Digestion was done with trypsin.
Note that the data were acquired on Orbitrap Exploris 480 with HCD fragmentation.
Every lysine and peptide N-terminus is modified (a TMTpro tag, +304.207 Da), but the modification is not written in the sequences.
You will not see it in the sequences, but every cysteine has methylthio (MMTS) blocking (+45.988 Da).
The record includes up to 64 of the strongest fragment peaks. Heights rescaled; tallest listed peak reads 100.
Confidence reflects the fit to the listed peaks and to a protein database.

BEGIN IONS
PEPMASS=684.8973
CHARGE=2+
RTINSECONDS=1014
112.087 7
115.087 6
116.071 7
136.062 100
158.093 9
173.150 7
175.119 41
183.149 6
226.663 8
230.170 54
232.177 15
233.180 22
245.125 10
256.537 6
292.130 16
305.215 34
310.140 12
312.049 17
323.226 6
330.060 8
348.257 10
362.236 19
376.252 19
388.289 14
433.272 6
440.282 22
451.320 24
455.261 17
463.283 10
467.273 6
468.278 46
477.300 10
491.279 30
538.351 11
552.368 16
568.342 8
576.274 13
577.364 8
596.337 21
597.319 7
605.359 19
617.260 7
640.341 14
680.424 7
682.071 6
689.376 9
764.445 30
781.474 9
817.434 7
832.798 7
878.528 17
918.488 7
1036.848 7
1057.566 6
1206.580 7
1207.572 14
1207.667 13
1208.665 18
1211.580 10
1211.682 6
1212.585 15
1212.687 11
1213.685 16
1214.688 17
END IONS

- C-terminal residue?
  Lysine (K)

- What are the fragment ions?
  305.215 -> whole tag; 362.236 -> b1; 451.320 -> y1; 463.283 -> a2; 491.279 -> b2; 552.368 -> y2; 680.424 -> y3; 689.376 -> b4; 764.445 -> y4-NH3; 781.474 -> y4; 817.434 -> b5; 878.528 -> y5; 918.488 -> b6

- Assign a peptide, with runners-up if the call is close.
  GEPTQTK
Confidence in the match: very strong

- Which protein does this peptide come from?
  LIM domain and actin-binding protein 1 (LIMA1, Q9UHB6), residues 204 to 210.